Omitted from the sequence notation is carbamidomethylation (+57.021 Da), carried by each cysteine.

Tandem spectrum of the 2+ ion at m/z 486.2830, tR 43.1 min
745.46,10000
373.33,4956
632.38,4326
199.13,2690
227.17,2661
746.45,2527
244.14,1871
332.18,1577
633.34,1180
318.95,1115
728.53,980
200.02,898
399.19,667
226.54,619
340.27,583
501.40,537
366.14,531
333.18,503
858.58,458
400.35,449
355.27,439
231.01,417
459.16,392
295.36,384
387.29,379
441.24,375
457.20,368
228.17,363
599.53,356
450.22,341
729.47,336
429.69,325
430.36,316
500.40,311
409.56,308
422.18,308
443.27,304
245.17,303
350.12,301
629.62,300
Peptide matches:
* LLICVEPK, secure, 99%
Modifications: only the fixed ones
Calculated mass: 970.5521 Da
Mass error: -0.7 ppm
Share of listed intensity explained: 73%
Cleavages seen: 6 of 7
Source protein: Bms1-type G domain-containing protein (TCDM_07080, V5DBA6)
Protein's organism: Trypanosoma cruzi
Explained peaks:
745.46,10000 y6
373.33,4956 y3
632.38,4326 y5
199.13,2690 a2
227.17,2661 b2
746.45,2527 y6 M+1
244.14,1871 y2
332.18,1577 ?
633.34,1180 y5 M+1
318.95,1115 ?
728.53,980 b6
200.02,898 ?
399.19,667 ?
226.54,619 ?
340.27,583 b3
501.40,537 ?
366.14,531 ?
333.18,503 ?
858.58,458 y7
400.35,449 ?
355.27,439 y3-H2O
231.01,417 ?
459.16,392 ?
295.36,384 ?
387.29,379 ?
441.24,375 ?
457.20,368 ?
228.17,363 ?
599.53,356 b5
450.22,341 ?
729.47,336 b6 M+1
429.69,325 ?
430.36,316 ?
500.40,311 b4
409.56,308 ?
422.18,308 ?
443.27,304 ?
245.17,303 ?
350.12,301 ?
629.62,300 ?

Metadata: Sample: Trypanosoma cruzi Dm28c. The enzyme used for digestion was trypsin. Acquired on LTQ Orbitrap XL ETD. Fragments were measured at unit resolution, so match them within 0.5 m/z.